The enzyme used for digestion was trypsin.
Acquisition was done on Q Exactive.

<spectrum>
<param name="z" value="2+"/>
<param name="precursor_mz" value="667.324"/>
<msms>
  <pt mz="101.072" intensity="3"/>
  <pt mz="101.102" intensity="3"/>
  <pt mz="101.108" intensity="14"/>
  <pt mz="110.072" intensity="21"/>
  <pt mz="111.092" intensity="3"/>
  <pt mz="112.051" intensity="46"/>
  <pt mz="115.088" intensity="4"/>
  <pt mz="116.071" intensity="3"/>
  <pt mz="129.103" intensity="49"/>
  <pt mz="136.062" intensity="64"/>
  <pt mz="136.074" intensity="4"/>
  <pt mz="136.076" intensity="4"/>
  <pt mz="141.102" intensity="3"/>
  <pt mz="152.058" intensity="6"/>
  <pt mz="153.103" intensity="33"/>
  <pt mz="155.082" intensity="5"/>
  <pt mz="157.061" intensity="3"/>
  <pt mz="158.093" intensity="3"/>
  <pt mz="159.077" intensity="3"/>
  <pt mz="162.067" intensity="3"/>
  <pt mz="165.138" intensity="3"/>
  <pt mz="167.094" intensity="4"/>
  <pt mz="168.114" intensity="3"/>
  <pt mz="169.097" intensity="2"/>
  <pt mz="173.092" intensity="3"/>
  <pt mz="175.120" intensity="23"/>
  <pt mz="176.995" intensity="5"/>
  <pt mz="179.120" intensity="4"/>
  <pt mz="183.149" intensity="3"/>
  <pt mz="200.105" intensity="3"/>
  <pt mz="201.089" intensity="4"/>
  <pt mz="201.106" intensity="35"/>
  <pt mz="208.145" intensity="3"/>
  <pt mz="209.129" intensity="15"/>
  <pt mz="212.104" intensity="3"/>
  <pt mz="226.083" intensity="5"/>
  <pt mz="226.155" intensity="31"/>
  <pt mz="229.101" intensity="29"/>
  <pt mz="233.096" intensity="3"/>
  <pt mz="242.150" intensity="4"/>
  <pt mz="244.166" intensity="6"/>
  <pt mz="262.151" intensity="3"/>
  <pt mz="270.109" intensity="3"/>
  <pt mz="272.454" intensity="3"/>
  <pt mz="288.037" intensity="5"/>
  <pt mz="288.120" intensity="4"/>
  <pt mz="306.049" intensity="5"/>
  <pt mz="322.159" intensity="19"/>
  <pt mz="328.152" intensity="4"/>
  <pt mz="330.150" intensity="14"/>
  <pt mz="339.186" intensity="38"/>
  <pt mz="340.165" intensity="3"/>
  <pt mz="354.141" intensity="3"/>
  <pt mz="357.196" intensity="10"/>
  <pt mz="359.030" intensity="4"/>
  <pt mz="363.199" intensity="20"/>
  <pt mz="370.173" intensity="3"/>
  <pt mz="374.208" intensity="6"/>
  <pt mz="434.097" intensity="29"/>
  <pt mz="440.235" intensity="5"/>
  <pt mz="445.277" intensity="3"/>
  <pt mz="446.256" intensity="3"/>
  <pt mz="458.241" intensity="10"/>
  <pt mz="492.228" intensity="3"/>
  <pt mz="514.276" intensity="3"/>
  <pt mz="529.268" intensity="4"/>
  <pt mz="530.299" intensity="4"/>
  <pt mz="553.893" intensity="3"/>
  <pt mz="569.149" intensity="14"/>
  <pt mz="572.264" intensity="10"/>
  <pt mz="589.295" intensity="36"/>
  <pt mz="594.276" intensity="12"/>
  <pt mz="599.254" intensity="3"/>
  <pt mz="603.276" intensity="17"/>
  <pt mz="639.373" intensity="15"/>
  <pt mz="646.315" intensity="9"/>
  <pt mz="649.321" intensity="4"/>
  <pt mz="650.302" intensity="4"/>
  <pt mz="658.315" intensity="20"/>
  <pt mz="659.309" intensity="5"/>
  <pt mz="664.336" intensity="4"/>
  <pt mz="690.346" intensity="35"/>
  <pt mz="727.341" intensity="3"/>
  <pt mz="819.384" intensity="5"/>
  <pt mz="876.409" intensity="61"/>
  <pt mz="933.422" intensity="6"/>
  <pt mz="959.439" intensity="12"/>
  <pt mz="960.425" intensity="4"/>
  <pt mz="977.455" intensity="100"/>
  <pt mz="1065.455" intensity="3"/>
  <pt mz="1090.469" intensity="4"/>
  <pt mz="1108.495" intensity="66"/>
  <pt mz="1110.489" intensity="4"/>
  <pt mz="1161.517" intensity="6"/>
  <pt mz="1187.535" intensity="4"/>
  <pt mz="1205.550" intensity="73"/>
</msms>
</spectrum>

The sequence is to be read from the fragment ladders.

Charge 2+ and m/z 667.324 put the neutral mass of the precursor at 1332.633 Da.

y series from the C-terminal end, starting value H2O + H+ (19.018):
y1 175.120: +156.102 = R
y2 262.151: +87.031 = S
y3 363.199: +101.048 = T
y5 589.295: +226.096 = a gap consistent with E + P
y6 690.346: +101.051 = T
y7 819.384: +129.038 = E
y8 876.409: +57.025 = G
y9 977.455: +101.046 = T
y10 1108.495: +131.040 = M
y11 1205.550: +97.055 = P
From the end of the y ladder to the whole peptide (MH+): 128.09 = K

b series, reading in from the N-terminus, initial value a proton (1.007):
b2 226.155: +225.148 = a gap consistent with K + P
b3 357.196: +131.041 = M
b4 458.241: +101.045 = T

These steps get as far as KPMTGET{226.096}TSR, leaving the gaps open.

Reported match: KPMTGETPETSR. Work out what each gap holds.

PE accounts for the 226.096 gap (calc. 226.095).
Its calculated mass is 1332.634 Da, and the precursor gives 1332.633.

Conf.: firm, 99%
Interpreted peaks: y1+ (175.120), y2+ (262.151), y3+ (363.199), y5+ (589.295), y6+ (690.346), y7+ (819.384), y8+ (876.409), y9+ (977.455), y10+ (1108.495), y11+ (1205.550), y11++ (603.276), b2+ (226.155), b3+ (357.196), b4+ (458.241), y1-NH3+ (158.093), y5-NH3+ (572.264), y9-H2O+ (959.439), y9-NH3+ (960.425), y11-H2O+ (1187.535), y11-H2O++ (594.276), b2-H2O+ (208.145), b2-NH3+ (209.129), b3-H2O+ (339.186), b3-NH3+ (340.165), b4-H2O+ (440.235), b7-H2O+ (727.341), a1+ (101.108), precursor-H2O++ (658.315), TG internal (159.077), PM-CO internal (201.106), PM internal (229.101), MT internal (233.096), TGE-H2O internal (270.109), TGE internal (288.120), ETP internal (328.152), PMT internal (330.150)